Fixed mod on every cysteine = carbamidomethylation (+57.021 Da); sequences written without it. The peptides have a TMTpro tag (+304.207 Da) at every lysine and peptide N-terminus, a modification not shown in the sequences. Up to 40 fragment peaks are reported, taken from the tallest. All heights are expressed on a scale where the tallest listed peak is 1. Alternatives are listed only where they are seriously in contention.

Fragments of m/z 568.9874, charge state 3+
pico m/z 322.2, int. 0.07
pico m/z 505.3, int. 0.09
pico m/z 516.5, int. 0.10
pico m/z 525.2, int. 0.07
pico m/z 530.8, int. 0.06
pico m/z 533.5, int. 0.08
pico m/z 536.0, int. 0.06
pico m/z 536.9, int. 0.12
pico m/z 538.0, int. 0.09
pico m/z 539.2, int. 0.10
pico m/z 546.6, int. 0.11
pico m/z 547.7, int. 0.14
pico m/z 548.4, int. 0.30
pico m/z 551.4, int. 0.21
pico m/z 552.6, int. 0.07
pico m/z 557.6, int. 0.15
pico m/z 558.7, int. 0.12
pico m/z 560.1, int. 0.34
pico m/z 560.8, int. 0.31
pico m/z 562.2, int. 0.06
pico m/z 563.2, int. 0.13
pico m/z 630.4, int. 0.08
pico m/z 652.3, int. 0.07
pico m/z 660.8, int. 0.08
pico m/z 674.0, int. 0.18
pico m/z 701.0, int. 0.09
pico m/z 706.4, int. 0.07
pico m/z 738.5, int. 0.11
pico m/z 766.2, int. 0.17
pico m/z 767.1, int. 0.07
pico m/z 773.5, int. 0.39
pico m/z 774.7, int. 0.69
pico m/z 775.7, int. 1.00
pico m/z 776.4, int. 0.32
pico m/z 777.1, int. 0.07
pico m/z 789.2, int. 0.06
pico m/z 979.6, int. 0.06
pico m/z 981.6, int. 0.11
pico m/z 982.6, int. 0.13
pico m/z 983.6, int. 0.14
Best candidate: KSGQSYSPSR, strong
Chemical formula: C61[13C]14H123N17[15N]4O23
Calculated monoisotopic mass: 1703.9452 Da
Share of listed intensity explained: 12%
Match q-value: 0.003
Source protein: ATPase WRNIP1 (WRNIP1, Q96S55)
Position in protein: 464-473
Taxon: Homo sapiens
Observed mass: 1703.940 Da
Residues the ladder does not order: K1-Q4, S5-Y6, P8-S9
Ions assigned: 505.3 b4²⁺; 630.4 b6²⁺; 674.0 b7²⁺; 766.2 b9²⁺; 981.6 a4; 563.2 p-H2O³⁺

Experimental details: The sample material stems from Homo sapiens. The sample: strain: HEK293A; material: cells; extract: streptavidin pulldown of biotinylated proteins; multiplexed conditions: Galphaq(Q209L)-TurboID, Galphaq(wild type)-TurboID, TurboID-CaaX control. The digesting enzyme was trypsin. Precursors were fragmented using CID; instrument: Orbitrap Fusion. Fragments were measured at unit resolution, so match them within 0.5 m/z.